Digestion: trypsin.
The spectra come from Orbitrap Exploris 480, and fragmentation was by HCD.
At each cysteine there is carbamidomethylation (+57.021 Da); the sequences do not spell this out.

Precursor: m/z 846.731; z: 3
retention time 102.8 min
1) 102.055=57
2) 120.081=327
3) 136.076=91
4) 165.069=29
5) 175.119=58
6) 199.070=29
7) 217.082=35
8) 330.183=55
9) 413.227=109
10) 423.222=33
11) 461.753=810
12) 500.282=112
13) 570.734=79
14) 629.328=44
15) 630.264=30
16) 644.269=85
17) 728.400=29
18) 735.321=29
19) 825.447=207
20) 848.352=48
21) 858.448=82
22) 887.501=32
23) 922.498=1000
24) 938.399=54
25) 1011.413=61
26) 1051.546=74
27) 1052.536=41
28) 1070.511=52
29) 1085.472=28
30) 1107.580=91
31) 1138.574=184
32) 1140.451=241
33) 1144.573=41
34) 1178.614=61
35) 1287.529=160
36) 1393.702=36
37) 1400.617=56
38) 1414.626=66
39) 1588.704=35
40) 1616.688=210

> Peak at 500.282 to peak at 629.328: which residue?
Here the gap is 129.046, a match for glutamate (E) with its residue mass of 129.043.

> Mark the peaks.
mz,ion
175.119,y1 +R
500.282,y4 +PVE
629.328,y5 +E
728.400,y6 +V
825.447,y7 +P
413.227,y7 2+
922.498,y8 +P
461.753,y8 2+
1051.546,y9 +E
1138.574,y10 +S
848.352,b7
1011.413,b8 +Y
1140.451,b9 +E
570.734,b9 2+
1287.529,b10 +F
644.269,b10 2+
1400.617,b11 +L
1616.688,b13 +SE
735.321,b12-H2O 2+
199.070,internal SE-H2O
217.082,internal SE
423.222,internal EPPV
102.055,Imm-E
120.081,Imm-F
136.076,Imm-Y

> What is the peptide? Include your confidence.
SDPNRDYYEFLSEPPVEPVER, probability 0.99

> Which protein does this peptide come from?
OmpA family protein (RL2752, Q1MFN3, Rhizobium johnstonii), residues 567 to 587 (other genes whose proteins hold it: 9).

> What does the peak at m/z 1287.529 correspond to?
Peak m/z 1287.529 -> b10: the first 10 residues (SDPNRDYYEF), charge 1+.

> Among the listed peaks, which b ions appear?
b7, b8, b9, b10, b11 and b13.